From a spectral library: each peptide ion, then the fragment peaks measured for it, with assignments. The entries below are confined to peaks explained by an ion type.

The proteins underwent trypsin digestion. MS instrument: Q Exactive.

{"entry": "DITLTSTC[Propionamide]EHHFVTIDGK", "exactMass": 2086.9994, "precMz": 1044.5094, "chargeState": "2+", "mz_array": [110.072, 120.081, 129.102, 130.086, 147.113, 186.124, 187.108, 187.144, 197.129, 201.124, 204.135, 215.139, 229.118, 286.139, 298.176, 301.151, 302.138, 302.171, 312.156, 316.186, 319.162, 330.166, 425.240, 432.247, 443.251, 526.289, 533.294, 544.300, 632.364, 655.301, 729.354, 772.863, 778.366, 779.433, 819.887, 823.388, 828.891, 871.424, 879.929, 916.489, 921.442, 942.949, 1035.508, 1053.548, 1154.510, 1172.525, 1182.593, 1281.600, 1309.592, 1356.641, 1456.657, 1457.675, 1527.703, 1544.718, 1555.724, 1627.754, 1638.769, 1645.767, 1758.867], "intensity_array": [6, 5, 20, 7, 11, 9, 6, 25, 7, 83, 69, 31, 68, 8, 9, 7, 5, 6, 85, 13, 77, 100, 37, 26, 14, 10, 65, 16, 25, 5, 9, 13, 10, 24, 14, 19, 10, 8, 15, 31, 8, 17, 17, 22, 6, 12, 10, 6, 21, 18, 16, 26, 8, 29, 19, 6, 6, 31, 7], "ion": ["H immonium", "F immonium", "y1-18", "y1-17", "y1", "y2-18", "y2-17", "IT-28 internal", "IT-18 internal", "a2", "y2", "IT internal", "b2", "IDG internal", "TLT-18 internal", "y3-18", "y3-17", "a3", "b3-18", "TLT internal", "y3", "b3", "b4-18", "y4", "b4", "b5-18", "y5", "b5", "y6", "b11^2", "y12^2", "y13^2", "b13^2", "y7", "b14-18^2", "y14^2", "b14^2", "y15-17^2", "y15^2", "y8", "y16-18^2", "b16^2", "precursor-18^2", "y9", "b10-18", "b10", "y10", "a11", "b11", "y11", "b12", "y12", "y13-17", "y13", "b13", "y14-18", "b14-18", "y14", "y15"]}
Probability correct: 0.99

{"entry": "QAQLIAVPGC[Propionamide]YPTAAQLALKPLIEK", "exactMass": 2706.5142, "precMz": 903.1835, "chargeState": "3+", "mz_array": [101.072, 129.102, 130.086, 136.076, 143.118, 147.113, 155.082, 169.134, 171.113, 172.108, 183.076, 183.150, 185.129, 197.129, 199.181, 200.103, 211.144, 214.155, 227.176, 242.150, 258.145, 276.157, 298.213, 310.154, 311.135, 313.187, 324.229, 328.162, 329.128, 341.181, 355.234, 384.225, 389.239, 423.236, 424.219, 441.246, 469.239, 492.192, 536.319, 537.306, 554.332, 599.377, 607.361, 608.340, 625.368, 706.429, 724.441, 727.478, 746.960, 828.491, 840.550, 911.597, 983.536, 992.554, 1024.674, 1042.083, 1223.780, 1492.914, 1655.974], "intensity_array": [32, 16, 7, 31, 7, 16, 15, 6, 8, 10, 11, 9, 11, 10, 12, 33, 20, 7, 12, 17, 9, 9, 13, 12, 59, 25, 9, 59, 52, 6, 9, 8, 7, 15, 37, 32, 8, 34, 7, 24, 11, 64, 11, 14, 18, 17, 10, 18, 16, 7, 8, 18, 8, 100, 10, 13, 14, 62, 9], "ion": ["a1", "y1-18", "y1-17", "Y immonium", "AV-28 internal", "y1", "PG internal", "VP-28 internal", "AV internal", "a2", "b2-17", "PL-28 internal", "IA internal", "VP internal", "LI-28 internal", "b2", "PL internal", "QL-28 internal", "LI internal", "QL internal", "y2-18", "y2", "LIA internal", "b3-18", "b3-17", "AQL internal", "PLI internal", "b3", "PGC[Propionamide] internal", "PTAA internal", "y6-18^2", "AAQL internal", "y3", "b4-18", "b4-17", "b4", "PTAAQ internal", "PGC[Propionamide]Y internal", "b5-18", "b5-17", "b5", "y5", "b6-18", "b6-17", "b6", "b7-18", "b7", "y6", "y14^2", "y15^2", "y7", "y8", "y18-18^2", "y18^2", "y9", "y19^2", "y11", "y14", "y15"]}
Probability correct: 0.99